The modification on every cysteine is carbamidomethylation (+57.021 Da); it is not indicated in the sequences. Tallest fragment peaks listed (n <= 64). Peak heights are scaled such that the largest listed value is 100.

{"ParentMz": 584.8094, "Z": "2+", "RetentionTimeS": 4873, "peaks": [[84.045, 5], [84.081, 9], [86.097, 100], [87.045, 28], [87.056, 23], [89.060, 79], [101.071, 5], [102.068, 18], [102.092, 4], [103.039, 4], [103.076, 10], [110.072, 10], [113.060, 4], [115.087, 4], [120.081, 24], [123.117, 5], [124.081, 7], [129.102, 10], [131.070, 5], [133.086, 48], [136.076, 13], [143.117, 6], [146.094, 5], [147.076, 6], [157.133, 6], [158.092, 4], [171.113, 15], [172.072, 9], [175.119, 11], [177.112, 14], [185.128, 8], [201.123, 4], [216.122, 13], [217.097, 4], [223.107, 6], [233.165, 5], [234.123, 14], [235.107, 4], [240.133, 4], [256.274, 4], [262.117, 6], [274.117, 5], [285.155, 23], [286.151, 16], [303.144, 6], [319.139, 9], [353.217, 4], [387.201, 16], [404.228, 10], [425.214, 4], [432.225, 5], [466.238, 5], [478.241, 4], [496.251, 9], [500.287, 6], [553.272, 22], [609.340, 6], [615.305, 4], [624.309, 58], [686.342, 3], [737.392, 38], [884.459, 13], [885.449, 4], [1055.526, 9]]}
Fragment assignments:
84.045	Imm-Q-NH3
86.097	Imm-L/I
87.056	Imm-N
101.071	Imm-Q
120.081	Imm-F
136.076	Imm-Y
143.117	a2
147.076	y1
157.133	LA-CO internal
171.113	b2
172.072	GN internal
185.128	LA internal
234.123	NF-CO internal
262.117	NF internal
285.155	b3
286.151	y2-NH3
319.139	GNF internal
404.228	a4
432.225	b4
466.238	y3
478.241	ASYR internal
553.272	y4
624.309	y5
737.392	y6
884.459	y7
1055.526	y9
Peptide call: LGNFLASYRQ
Conf.: firm, 99%
Could also be: nothing close
Modified residues: none | Formula: C53H81N15O15 | Theoretical neutral mass: 1167.6037 Da | Precursor error: +0.5 ppm | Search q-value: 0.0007 | Order not shown by the fragments: Y8-R9

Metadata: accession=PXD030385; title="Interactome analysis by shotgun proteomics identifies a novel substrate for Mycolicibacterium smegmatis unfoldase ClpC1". The sample comes from Mycolicibacterium smegmatis MC2 155. Protease for the digest: trypsin. Instrument for these spectra: Q Exactive.